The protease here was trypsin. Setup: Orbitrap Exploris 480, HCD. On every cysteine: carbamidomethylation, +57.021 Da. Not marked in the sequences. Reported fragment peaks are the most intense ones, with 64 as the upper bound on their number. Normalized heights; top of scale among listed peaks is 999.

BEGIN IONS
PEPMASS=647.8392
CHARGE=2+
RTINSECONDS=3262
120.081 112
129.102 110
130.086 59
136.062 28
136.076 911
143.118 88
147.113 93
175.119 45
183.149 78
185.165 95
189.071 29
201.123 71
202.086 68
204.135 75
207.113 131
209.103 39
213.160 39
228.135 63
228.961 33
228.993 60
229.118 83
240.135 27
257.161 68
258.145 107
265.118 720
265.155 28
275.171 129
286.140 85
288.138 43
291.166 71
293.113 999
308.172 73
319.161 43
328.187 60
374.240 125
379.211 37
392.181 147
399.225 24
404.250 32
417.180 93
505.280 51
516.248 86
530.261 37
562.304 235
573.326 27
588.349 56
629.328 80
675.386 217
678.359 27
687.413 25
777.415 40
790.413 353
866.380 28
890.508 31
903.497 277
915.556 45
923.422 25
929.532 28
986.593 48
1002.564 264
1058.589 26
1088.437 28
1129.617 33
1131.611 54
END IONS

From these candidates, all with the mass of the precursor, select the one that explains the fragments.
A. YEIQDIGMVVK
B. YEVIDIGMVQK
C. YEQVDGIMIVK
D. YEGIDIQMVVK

Select B (YEVIDIGMVQK). In terms of matched b and y ions, the counts are 4 for A, 11 for B, 4 for C and 4 for D.

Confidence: 0.99
Assigned peaks:
- b2, 293.113
- imm(Y), 136.076
- a2, 265.118
- y8, 903.497
- y9, 1002.564
- y5, 562.304
- y6, 675.386
- b3, 392.181
- y2, 275.171
- y3, 374.240
- y1-H2O, 129.102
- y2-NH3, 258.145
- internal-VI-CO, 185.165
- y1, 147.113
- internal-DIGM, 417.180
- internal-DIG, 286.140
- internal-EV, 229.118
- internal-EV-CO, 201.123
- y2-H2O, 257.161
- internal-VQ, 228.135
- internal-VID, 328.187
- y1-NH3, 130.086
- y10, 1131.611
- y4, 505.280
- internal-GMV, 288.138
- internal-VI, 213.160
- internal-GM, 189.071
- internal-IDIG, 399.225